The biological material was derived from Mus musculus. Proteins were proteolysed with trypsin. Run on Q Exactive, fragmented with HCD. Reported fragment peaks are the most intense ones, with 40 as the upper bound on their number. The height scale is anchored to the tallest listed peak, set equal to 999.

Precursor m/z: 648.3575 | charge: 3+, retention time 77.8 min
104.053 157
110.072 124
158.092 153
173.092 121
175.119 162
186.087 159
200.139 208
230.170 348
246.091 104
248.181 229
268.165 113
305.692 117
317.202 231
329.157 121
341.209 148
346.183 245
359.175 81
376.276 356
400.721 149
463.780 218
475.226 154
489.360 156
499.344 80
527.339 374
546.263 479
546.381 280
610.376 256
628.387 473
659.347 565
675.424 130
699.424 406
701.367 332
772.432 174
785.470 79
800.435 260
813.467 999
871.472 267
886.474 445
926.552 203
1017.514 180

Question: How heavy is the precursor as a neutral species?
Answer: A neutral mass of 1942.051 Da follows from (m/z − 1.00728) × 3.

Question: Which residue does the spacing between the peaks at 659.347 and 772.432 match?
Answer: Observed difference: 113.085. Matching residue: leucine or isoleucine (L/I). Residue mass: 113.084.

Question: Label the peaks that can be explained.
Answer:
175.12,y1
346.18,y3
475.23,y4
546.26,y5
659.35,y6
772.43,y7
886.47,y8
1017.51,y9
317.20,b1
527.34,b3
628.39,b4
699.42,b5
813.47,b6
926.55,b7
158.09,y1-NH3
329.16,y3-NH3
610.38,b4-H2O
499.34,a3
785.47,a6
173.09,int TA
186.09,int AN
246.09,int MN
359.18,int NLM
104.05,immonium M
230.17,tag ion

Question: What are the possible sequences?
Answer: (+229.16)-SPLTANLMNLLAENGR (0.99)

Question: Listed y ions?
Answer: y1, y3, y4, y5, y6, y7, y8 and y9.

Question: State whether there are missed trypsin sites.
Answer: No.